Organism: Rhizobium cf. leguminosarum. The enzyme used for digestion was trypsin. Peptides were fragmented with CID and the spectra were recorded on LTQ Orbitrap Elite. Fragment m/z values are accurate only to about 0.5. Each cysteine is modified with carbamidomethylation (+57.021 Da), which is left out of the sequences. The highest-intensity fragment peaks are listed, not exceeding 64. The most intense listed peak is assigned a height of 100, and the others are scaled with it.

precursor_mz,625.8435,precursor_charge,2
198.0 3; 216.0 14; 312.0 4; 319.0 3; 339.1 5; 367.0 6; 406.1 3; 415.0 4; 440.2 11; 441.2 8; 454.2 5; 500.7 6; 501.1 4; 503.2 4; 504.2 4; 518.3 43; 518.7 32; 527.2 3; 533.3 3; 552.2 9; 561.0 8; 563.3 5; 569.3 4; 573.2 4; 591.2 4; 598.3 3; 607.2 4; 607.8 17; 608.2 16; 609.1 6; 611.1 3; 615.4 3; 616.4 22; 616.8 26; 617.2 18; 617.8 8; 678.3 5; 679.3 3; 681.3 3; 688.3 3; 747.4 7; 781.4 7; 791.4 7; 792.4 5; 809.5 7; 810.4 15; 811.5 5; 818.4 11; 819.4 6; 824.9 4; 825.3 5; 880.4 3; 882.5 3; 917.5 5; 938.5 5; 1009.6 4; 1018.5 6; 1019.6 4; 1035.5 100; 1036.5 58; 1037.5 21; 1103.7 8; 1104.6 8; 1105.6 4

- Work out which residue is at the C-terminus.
  K = lysine.

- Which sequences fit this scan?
  SKPFLDSMVVK [confident, 99%]

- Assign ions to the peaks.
  198.0: b(2)-H2O
216.0: b(2)
518.3: y(9)^2
563.3: y(5)
616.8: prec-H2O^2
678.3: y(6)
688.3: b(6)
791.4: y(7)
792.4: y(7) iso1
938.5: y(8)
1018.5: y(9)-NH3
1019.6: y(9)-NH3 iso1
1035.5: y(9)
1036.5: y(9) iso1
1104.6: b(10)
1105.6: b(10) iso1

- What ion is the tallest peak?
  m/z 1035.5 corresponds to y(9), i.e. the last 9 residues (PFLDSMVVK), charge 1+.

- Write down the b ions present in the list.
  b2, b6 and b10.

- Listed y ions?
  y5, y6, y7, y8 and y9.